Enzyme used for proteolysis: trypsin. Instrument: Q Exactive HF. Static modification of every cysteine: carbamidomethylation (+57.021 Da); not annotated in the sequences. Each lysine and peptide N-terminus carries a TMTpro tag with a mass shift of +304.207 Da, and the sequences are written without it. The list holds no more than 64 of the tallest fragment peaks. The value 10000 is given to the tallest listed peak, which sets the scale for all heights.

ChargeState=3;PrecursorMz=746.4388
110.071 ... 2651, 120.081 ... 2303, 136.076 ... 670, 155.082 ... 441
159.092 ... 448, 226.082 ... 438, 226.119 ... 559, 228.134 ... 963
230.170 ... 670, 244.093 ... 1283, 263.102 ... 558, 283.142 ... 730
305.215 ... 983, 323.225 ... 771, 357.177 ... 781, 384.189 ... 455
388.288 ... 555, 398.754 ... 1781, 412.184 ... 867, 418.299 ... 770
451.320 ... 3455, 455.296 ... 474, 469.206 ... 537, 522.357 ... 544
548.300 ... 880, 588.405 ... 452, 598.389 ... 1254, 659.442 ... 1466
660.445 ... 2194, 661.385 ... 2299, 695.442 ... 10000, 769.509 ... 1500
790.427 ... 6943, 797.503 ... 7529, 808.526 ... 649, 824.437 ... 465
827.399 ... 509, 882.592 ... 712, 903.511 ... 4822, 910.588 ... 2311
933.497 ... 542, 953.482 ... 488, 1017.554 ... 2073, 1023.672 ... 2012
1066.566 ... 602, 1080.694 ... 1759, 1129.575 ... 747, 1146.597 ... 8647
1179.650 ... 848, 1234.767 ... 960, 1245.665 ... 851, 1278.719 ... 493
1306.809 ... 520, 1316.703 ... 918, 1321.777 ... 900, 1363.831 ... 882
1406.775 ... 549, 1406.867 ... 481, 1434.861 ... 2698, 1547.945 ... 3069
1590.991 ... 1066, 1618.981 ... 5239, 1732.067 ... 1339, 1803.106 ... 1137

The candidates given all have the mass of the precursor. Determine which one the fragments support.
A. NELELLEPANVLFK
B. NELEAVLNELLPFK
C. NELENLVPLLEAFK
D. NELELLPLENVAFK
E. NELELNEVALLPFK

Candidate E.

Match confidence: almost certain
Fragment ions: 695.442 y(3) | 1146.597 b(7) | 790.427 b(4) | 903.511 b(5) | 451.320 y(1) | 120.081 imm F | 661.385 b(3) | 1017.554 b(6) | 244.093 internal NE | 598.389 y(2) | 305.215 intact tag | 228.134 internal LN | 1316.703 b(9) | 548.300 b(2) | 1245.665 b(8) | 357.177 internal ELN | 1129.575 b(7)-NH3 | 808.526 y(4) | 226.082 internal NE-H2O